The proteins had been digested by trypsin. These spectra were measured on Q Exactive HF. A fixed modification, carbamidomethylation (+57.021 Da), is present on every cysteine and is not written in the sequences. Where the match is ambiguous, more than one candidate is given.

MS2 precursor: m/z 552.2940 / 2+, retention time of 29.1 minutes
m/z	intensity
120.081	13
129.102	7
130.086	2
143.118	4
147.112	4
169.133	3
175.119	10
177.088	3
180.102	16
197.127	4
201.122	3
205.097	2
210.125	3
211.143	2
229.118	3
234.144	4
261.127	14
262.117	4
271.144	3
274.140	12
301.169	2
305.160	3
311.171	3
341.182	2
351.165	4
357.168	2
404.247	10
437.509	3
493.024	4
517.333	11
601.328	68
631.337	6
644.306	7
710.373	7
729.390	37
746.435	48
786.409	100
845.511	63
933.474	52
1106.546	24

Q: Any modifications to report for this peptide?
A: The answer is no.

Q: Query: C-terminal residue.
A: Arginine (R).

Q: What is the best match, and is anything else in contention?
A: GLFGGAPTVER (95%)

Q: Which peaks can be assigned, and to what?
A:
786.409	y8
601.328	y5
933.474	y9
729.390	y7
120.081	imm. F
175.119	y1
262.117	internal FGG
143.118	a2
201.122	internal TV
229.118	internal VE
301.169	y5^2+
205.097	internal FG

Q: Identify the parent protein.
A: Uncharacterized protein (CHLRE_02g087600v5, A0A2K3E133), residues 791 to 801.

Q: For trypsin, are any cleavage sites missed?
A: None present.

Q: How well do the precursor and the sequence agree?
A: Expected m/z 552.2958; deviation -3.3 ppm.

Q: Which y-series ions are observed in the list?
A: y1, y5, y7, y8 and y9.